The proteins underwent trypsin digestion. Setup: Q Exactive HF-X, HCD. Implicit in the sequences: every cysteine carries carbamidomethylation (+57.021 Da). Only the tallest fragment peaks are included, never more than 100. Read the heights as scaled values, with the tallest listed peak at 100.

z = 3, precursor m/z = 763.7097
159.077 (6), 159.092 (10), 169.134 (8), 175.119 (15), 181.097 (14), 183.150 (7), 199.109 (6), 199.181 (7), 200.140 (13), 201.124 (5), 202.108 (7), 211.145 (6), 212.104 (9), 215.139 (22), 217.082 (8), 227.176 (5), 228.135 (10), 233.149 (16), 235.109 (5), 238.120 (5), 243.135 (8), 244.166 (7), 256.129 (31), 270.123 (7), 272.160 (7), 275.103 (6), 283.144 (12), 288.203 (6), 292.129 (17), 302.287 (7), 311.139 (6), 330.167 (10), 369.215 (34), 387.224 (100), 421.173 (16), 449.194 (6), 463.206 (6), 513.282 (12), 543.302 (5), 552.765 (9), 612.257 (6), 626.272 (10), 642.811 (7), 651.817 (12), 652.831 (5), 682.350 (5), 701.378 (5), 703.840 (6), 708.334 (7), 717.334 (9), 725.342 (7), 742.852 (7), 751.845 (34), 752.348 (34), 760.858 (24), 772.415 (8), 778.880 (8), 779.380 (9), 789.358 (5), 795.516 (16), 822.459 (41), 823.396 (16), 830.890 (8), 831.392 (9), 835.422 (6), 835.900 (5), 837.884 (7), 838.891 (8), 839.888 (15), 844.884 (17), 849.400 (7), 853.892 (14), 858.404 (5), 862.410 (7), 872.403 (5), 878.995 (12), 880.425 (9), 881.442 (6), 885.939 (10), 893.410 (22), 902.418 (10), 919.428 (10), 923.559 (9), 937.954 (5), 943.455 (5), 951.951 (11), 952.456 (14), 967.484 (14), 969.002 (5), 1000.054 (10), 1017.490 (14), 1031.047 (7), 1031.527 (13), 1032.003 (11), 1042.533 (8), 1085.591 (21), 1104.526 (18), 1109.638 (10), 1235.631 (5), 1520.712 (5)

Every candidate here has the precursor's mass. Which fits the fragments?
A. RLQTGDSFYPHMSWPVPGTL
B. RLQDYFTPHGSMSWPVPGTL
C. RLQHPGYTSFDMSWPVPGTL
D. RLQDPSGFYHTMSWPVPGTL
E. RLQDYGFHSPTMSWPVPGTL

Choice E (RLQDYGFHSPTMSWPVPGTL).

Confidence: 99%
Peak labels:
159.077: internal-GT
159.092: imm(W)
181.097: internal-PT-H2O
199.109: internal-PT
215.139: y2-H2O
233.149: y2
238.120: internal-PGT-H2O
256.129: internal-PGT
272.160: y3-H2O
330.167: b5-NH3++
369.215: y4-H2O
387.224: y4
513.282: b4
552.765: b9++
642.811: b11-H2O++
651.817: b11++
708.334: b12-H2O++
717.334: b12++
751.845: b13-H2O++
752.348: b13-NH3++
760.858: b13++
778.880: y14++
779.380: y14++ iso1
844.884: b14-H2O++
853.892: b14++
862.410: b7-H2O
880.425: b7
893.410: b15-H2O++
902.418: b15++
951.951: b16++
952.456: b16++ iso1
1017.490: b8
1104.526: b9
1520.712: b13